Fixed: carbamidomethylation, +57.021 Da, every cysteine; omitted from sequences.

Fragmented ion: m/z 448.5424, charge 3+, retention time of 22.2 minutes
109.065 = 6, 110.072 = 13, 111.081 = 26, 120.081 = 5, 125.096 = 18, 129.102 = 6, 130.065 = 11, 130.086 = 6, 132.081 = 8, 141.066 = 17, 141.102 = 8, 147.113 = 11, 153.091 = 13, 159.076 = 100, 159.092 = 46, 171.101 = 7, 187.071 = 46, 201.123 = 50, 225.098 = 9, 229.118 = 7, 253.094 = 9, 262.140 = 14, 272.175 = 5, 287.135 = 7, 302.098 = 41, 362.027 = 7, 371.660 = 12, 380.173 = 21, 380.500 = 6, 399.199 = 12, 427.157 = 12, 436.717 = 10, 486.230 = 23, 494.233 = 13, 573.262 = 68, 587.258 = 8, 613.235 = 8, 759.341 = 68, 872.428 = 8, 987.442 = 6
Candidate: (+42.01)-KDADLWSSHDK (confidence 0.90)
PTMs: acetylation on the N-terminus; Elemental formula: C58H86N16O21; Monoisotopic mass: 1342.6153 Da; Explained intensity: 81%; Cleavages seen: 9 of 10; Stretches of unproven order: D2-A3
Fragment annotation: 110.072 -> immonium H | 129.102 -> y(1)-H2O | 130.086 -> y(1)-NH3 | 147.113 -> y(1) | 159.076 -> internal DA-CO | 159.092 -> immonium W | 187.071 -> internal DA | 201.123 -> internal DL-CO | 225.098 -> internal SH | 229.118 -> internal DL | 253.094 -> internal HD | 262.140 -> y(2) | 287.135 -> y(5)^2 | 302.098 -> internal DAD | 371.660 -> y(6)-NH3^2 | 380.173 -> y(6)^2 | 399.199 -> y(3) | 427.157 -> internal SSHD | 436.717 -> y(7)^2 | 486.230 -> y(4) | 494.233 -> y(8)^2 | 573.262 -> y(5) | 587.258 -> y(10)^2 | 759.341 -> y(6) | 872.428 -> y(7) | 987.442 -> y(8)

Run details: Organism of origin: Homo sapiens. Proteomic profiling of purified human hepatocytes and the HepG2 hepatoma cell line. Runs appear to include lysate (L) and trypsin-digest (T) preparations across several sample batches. Conditions of this sample: method: Q Exactive, LC-MS/MS. Peptide fragmentation: HCD.